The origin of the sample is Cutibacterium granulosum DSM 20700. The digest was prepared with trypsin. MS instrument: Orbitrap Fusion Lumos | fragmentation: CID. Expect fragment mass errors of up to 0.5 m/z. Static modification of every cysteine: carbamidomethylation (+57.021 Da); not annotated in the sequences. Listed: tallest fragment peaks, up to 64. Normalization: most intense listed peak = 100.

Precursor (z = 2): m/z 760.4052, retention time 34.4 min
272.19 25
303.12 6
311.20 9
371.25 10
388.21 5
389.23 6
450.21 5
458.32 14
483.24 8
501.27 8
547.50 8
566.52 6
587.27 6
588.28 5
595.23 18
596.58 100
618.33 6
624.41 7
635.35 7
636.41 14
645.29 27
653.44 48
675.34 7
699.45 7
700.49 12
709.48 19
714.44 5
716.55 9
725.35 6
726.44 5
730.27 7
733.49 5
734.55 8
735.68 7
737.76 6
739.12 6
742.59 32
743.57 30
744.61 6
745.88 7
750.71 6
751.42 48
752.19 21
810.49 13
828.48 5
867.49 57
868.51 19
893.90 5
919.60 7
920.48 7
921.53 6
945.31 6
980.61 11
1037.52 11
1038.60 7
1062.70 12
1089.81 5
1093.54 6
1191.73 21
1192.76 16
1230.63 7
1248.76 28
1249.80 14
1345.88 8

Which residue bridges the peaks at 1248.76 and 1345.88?
The gap comes to 97.12. The residue that fits is proline (P), residue mass 97.05.

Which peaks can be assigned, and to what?
m/z 272.19: y2 +PR
m/z 371.25: y3 +V
m/z 458.32: y4 +S
m/z 595.23: y5 +H
m/z 709.48: y6 +N
m/z 810.49: y7 +T
m/z 867.49: y8 +G
m/z 980.61: y9 +I
m/z 1037.52: y10 +G
m/z 1191.73: y12 +PG
m/z 596.58: y12^2+
m/z 483.24: b5
m/z 653.44: b7 +GI
m/z 1062.70: b11
m/z 1248.76: b13 +SV
m/z 1345.88: b14 +P
m/z 311.20: b3-H2O
m/z 635.35: b7-H2O
m/z 636.41: b7-NH3
m/z 1230.63: b13-H2O
m/z 751.42: precursor-H2O^2+
m/z 868.51: y8 iso1
m/z 1038.60: y10 iso1
m/z 1192.76: y12 iso1
m/z 1249.80: b13 iso1

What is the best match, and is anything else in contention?
LTNPGGIGTNHSVPR (confidence 0.99)

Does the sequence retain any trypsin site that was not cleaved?
Missed cleavages: none.

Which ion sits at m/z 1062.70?
The ion observed at m/z 1062.70 is b11. It represents the first 11 residues (LTNPGGIGTNH), charge 1+.

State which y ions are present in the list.
y2, y3, y4, y5, y6, y7, y8, y9, y10 and y12.

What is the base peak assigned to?
The ion at m/z 596.58 is y12^2+, corresponding to the last 12 residues (PGGIGTNHSVPR), charge 2+.